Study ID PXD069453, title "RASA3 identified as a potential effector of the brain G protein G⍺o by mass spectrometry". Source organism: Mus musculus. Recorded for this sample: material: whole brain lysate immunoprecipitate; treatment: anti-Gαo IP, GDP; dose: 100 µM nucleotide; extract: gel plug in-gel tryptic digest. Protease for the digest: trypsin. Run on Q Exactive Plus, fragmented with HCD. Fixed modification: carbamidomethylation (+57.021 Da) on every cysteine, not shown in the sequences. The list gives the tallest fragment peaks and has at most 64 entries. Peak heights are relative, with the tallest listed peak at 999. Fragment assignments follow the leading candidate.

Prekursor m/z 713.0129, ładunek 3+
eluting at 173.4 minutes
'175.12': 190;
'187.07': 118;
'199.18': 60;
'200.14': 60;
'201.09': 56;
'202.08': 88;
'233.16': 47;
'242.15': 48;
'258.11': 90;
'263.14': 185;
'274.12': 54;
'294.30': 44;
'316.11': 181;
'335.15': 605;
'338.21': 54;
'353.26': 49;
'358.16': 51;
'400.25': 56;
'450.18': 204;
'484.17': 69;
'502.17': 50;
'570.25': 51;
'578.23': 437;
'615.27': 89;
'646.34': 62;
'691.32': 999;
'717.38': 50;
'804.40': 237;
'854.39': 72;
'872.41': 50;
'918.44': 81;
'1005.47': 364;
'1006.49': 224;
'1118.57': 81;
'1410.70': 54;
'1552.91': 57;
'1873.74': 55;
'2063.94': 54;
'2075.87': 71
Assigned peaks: 175.12 y(1); 187.07 b(2); 201.09 int. AE; 202.08 int. SN; 242.15 int. LQ; 258.11 b(3); 316.11 int. DAE; 335.15 y(2); 358.16 int. EDL; 450.18 y(3); 484.17 b(5)-H2O; 502.17 b(5); 578.23 y(4); 615.27 b(6); 691.32 y(5); 804.40 y(6); 854.39 b(9)-H2O; 872.41 b(9); 918.44 y(7); 1005.47 y(8); 1118.57 y(9)
Best hit: ADAEDLLGSFLSNILQDCR, 0.99
Mods: only the fixed ones
Chemical formula: C90H145N25O33S
Precursor mass error: +0.5 ppm
Cleavages seen: 14 of 18
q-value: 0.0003
Source protein: MMS19 nucleotide excision repair protein homolog (Mms19, Q9D071)
Taxon: Mus musculus
Precursor neutral mass: 2136.017 Da